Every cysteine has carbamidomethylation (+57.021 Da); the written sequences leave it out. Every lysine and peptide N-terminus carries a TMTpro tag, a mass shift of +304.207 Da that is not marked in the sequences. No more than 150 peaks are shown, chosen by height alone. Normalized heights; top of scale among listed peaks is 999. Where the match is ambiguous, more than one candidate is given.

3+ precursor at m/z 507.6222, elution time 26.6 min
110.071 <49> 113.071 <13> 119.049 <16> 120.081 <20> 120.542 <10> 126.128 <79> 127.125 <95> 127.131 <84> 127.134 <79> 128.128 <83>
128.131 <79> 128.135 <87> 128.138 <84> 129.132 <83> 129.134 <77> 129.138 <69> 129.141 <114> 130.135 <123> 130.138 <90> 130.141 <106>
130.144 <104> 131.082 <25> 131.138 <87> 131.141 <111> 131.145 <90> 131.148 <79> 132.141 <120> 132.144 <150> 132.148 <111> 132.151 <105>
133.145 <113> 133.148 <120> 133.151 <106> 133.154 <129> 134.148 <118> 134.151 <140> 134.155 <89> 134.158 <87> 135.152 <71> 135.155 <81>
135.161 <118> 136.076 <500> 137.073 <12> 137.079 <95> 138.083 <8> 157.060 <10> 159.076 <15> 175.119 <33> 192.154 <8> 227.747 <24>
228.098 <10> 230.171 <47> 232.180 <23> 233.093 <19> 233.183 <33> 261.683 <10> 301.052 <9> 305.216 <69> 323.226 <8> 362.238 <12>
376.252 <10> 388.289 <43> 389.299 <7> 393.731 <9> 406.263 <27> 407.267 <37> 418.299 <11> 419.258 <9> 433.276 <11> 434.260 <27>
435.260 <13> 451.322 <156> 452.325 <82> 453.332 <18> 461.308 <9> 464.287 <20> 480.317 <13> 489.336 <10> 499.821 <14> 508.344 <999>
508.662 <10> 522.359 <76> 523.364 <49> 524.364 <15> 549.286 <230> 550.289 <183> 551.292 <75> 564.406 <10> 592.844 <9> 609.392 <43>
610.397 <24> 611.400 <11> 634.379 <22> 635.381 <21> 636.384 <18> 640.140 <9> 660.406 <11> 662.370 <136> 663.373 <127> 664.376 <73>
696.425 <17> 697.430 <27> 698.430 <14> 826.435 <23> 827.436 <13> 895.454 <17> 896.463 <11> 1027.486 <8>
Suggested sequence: EDIYSSAK (secure)
Elemental formula: C55[13C]14H111N11[15N]4O22
Share of listed intensity explained: 70%
Source protein: Estradiol 17-beta-dehydrogenase 11 (HSD17B11, Q8NBQ5)
Position in protein: 98-105
Taxon: Homo sapiens
Neutral mass: 1519.845 Da
Order not fixed by the main ion series: none
Marked peaks: y1 +K (451.322) | y2 +A (522.359) | y2^2+ (261.683) | y3 +S (609.392) | y4 +S (696.425) | b1 +E (434.260) | b2 +D (549.286) | b3 +I (662.370) | a1 (406.263) | a3 (634.379) | internal SA-CO (131.082) | internal SA (159.076) | imm Y (136.076) | whole tag (305.216) | tag reporter (126.128) | tag reporter (127.125) | tag reporter (127.131) | tag reporter (127.134) | tag reporter (128.128) | tag reporter (128.131) | tag reporter (128.135) | tag reporter (128.138) | tag reporter (129.132) | tag reporter (129.134) | tag reporter (129.138) | tag reporter (129.141) | tag reporter (130.135) | tag reporter (130.138) | tag reporter (130.141) | tag reporter (130.144) | tag reporter (131.138) | tag reporter (131.141) | tag reporter (131.145) | tag reporter (131.148) | tag reporter (132.141) | tag reporter (132.144) | tag reporter (132.148) | tag reporter (132.151) | tag reporter (133.145) | tag reporter (133.148) | tag reporter (133.151) | tag reporter (133.154) | tag reporter (134.148) | tag reporter (134.151) | tag reporter (134.155) | tag reporter (134.158) | tag reporter (135.152) | tag reporter (135.155) | tag reporter (135.161) | imm Y M+1 (137.079) | imm Y M+2 (138.083) | b1 M+1 (435.260) | y1 M+1 (452.325) | y1 M+2 (453.332) | y2 M+1 (523.364) | y2 M+2 (524.364) | y3 M+1 (610.397) | y3 M+2 (611.400)

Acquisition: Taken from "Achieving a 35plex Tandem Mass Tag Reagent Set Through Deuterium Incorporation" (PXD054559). The sample comes from Homo sapiens. Digestion: trypsin. Fragmentation was done with HCD.